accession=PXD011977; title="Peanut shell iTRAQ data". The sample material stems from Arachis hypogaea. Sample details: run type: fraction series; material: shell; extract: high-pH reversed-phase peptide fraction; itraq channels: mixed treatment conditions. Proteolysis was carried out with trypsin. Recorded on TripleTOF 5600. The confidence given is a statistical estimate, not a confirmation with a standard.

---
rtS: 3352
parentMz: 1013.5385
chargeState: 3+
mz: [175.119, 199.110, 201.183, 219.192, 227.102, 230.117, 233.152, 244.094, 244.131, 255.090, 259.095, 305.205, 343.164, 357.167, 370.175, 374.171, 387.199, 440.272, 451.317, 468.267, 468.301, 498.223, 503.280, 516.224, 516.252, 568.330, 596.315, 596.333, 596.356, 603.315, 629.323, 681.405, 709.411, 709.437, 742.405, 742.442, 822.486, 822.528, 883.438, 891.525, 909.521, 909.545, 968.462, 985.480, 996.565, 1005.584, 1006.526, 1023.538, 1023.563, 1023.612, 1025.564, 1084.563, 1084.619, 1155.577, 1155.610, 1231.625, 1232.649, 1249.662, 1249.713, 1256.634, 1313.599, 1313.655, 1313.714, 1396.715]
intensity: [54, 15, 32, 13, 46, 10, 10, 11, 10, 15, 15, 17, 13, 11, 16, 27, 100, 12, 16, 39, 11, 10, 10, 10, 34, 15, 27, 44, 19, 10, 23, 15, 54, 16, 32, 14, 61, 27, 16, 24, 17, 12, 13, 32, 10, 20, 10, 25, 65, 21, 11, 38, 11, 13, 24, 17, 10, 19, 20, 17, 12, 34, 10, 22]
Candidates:
1) [iTRAQ8plex]-YQILSNPEFLSEGTAVQDLLEPDR	very high
Mods: an iTRAQ 8-plex tag on the N-terminus
Calculated monoisotopic mass: 3037.5551 Da
Error: +12.7 ppm
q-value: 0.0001
Measured neutral mass: 3037.594 Da
Order not shown by the fragments: P7-E8, L10-E12, Q17-D18, L20-E21, P22-D23
Peaks accounted for:
387.199 y3+
1023.563 b6+
822.486 b4+
175.119 y1+
709.411 b3+
227.102 int. PE
596.333 b2+
468.267 b1+
1084.563 y9+
1313.655 y12+
742.405 y6+
985.480 y8+
374.171 int. PEF
1155.610 y10+
891.525 b5-H2O+
629.323 y5+
1396.715 b9+
1005.584 b6-H2O+
1249.662 b8+
1256.634 y11+
370.175 y3-NH3+
681.405 a3+
568.330 a2+
968.462 y8-NH3+
440.272 a1+
909.545 b5+
498.223 y4-H2O+
1006.526 b6-NH3+
1232.649 b8-NH3+